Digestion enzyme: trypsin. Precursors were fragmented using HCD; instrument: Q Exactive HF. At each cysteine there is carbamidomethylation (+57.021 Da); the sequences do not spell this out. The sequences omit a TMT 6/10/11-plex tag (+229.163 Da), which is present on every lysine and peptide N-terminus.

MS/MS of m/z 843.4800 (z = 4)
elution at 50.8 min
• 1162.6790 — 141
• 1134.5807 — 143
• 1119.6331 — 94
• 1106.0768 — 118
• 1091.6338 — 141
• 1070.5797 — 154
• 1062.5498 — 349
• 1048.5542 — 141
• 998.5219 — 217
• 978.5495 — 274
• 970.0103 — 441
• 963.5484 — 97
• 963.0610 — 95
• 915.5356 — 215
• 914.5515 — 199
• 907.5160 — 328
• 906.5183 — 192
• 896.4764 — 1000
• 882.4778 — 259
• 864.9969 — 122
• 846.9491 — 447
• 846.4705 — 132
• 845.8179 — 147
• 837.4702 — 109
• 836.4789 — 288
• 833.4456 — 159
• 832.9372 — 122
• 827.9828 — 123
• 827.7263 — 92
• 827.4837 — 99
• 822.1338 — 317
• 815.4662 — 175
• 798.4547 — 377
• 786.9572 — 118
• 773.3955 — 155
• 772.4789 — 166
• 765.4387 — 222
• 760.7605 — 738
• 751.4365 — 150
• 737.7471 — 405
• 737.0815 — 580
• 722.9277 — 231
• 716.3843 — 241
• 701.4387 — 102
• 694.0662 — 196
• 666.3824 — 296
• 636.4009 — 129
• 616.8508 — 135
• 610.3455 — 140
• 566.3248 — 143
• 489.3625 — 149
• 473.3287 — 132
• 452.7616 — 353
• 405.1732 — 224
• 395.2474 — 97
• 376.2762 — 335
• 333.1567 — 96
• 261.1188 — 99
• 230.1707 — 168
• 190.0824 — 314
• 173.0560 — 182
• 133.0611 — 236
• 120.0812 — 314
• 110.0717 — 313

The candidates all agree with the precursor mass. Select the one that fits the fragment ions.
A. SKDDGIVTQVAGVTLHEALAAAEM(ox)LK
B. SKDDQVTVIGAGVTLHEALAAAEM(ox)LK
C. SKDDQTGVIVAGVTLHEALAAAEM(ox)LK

The answer is SKDDQVTVIGAGVTLHEALAAAEM(ox)LK, option B.

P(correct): 0.99
Assignments: y1 376.2762; y2 489.3625; y3 636.4009; y4 765.4387; y5 836.4789; y6 907.5160; y7 978.5495; y8 1091.6338; y9 1162.6790; b3^2 395.2474; b4^2 452.7616; b6^2 566.3248; b7^2 616.8508; b8^2 666.3824; b9^2 722.9277; b10^2 751.4365; b11^2 786.9572; b12^2 815.4662; b13^2 864.9969; b14^2 915.5356; b16^3 694.0662; b17^3 737.0815; b18^3 760.7605; b19^3 798.4547; b20^3 822.1338; b21^3 845.8179; y4-CH4SO 701.4387; y5-CH4SO 772.4789; y7-CH4SO 914.5515; b14-H2O^2 906.5183; b15-H2O^2 963.0610; b15-NH3^2 963.5484; precursor-CH4SO^4 827.4837; int. KDDQ 716.3843; Imm-H 110.0717; intact tag 230.1707